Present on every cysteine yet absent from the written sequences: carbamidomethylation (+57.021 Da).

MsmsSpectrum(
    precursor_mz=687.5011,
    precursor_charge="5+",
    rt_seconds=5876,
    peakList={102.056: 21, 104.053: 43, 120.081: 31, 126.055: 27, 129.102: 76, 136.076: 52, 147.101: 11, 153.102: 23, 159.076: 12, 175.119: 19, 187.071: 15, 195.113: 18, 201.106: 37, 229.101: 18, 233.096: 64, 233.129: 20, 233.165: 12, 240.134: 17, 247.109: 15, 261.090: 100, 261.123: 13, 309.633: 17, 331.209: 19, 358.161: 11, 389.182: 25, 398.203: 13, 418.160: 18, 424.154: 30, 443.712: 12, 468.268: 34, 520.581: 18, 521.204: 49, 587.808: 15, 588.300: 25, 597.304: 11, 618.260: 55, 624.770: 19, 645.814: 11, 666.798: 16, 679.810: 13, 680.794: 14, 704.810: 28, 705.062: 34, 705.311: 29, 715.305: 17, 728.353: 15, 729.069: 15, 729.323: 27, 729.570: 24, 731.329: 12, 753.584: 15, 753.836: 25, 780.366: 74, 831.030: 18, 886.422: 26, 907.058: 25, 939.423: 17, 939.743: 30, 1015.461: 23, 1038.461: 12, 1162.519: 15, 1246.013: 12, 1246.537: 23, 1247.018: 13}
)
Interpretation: MEYPPPPMGEDDEEEKPGDKFEGTMEHGVR - 0.99
Elemental formula: C146H217N37O53S3
Observed mass: 3432.469 Da
Order taken from the database: M1-E2, P7-M8, G9-K16, P17-D19, G23-T24, G28-V29
Peak identities: 102.06: immonium E, 104.05: immonium M, 120.08: immonium F, 136.08: immonium Y, 159.08: internal GT, 175.12: y1, 187.07: internal GE, 195.11: internal PP, 201.11: internal PM-CO, 229.10: internal PM, 233.10: a2, 233.13: internal YP-CO, 261.09: b2, 261.12: internal YP, 331.21: y3, 398.20: internal KPGD, 424.15: b3, 443.71: y8++, 468.27: y4, 520.58: y14+++, 521.20: b4, 597.30: y5, 618.26: b5, 645.81: y11++, 715.31: b6, 728.35: y6, 780.37: y14++, 831.03: y22+++, 886.42: y8, 907.06: y24+++, 939.42: y25+++, 1015.46: y9, 1162.52: y10, 1246.01: y22++

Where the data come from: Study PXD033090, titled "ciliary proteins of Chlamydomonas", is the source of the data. The specimen is from Chlamydomonas reinhardtii. Cilia isolated by pH shock deciliation and sucrose gradient; RIPA lysis, acetone precipitation, reduction/alkylation, trypsin digestion in SDC; nano-LC C18 (EASY-nLC1200) on Q Exactive HF-X, DDA top 20 HCD; label-free quantification. Digest: trypsin. Fragmented using HCD.